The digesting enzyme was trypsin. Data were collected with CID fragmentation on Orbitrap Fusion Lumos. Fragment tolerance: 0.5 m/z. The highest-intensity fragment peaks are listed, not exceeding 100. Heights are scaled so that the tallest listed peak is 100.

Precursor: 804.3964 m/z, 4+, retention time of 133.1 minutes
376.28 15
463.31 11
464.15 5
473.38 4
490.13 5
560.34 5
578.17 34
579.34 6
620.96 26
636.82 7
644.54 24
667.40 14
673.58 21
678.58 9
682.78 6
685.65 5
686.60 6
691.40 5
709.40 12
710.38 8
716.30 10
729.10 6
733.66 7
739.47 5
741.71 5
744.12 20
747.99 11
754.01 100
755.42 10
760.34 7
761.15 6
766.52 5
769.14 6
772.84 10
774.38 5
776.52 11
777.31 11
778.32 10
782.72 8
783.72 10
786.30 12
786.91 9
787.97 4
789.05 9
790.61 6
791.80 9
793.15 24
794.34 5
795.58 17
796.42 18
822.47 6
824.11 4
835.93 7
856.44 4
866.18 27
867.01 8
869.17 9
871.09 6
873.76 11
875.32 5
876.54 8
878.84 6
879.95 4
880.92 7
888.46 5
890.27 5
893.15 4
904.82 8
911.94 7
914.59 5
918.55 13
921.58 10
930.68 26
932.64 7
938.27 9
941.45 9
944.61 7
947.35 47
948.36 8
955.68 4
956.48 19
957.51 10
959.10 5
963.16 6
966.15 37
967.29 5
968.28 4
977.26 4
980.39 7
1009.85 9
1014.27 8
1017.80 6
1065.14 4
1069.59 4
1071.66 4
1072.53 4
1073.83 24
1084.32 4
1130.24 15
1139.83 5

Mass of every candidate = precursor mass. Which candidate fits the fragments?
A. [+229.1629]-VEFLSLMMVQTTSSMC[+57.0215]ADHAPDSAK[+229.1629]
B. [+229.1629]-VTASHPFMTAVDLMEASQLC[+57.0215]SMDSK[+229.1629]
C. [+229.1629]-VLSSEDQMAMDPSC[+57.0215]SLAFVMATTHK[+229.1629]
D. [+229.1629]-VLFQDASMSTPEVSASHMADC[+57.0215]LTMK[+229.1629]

B. Looking at matched b and y ions, we get 12 for A, 20 for B, 7 for C and 6 for D.

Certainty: confident, 99%
Peak identities: 376.28: y1, 463.31: y2, 464.15: y2 13C, 473.38: a3, 578.17: y3, 579.34: y3 13C, 678.58: y10++, 691.40: y4-H2O, 709.40: y4, 744.12: b12++, 796.42: y5, 822.47: b6, 866.18: b14++, 921.58: b15-H2O++, 930.68: b15++, 956.48: y6, 957.51: y6 13C, 966.15: b16++, 1009.85: b17++, 1069.59: y7, 1073.83: b18++, 1130.24: b19++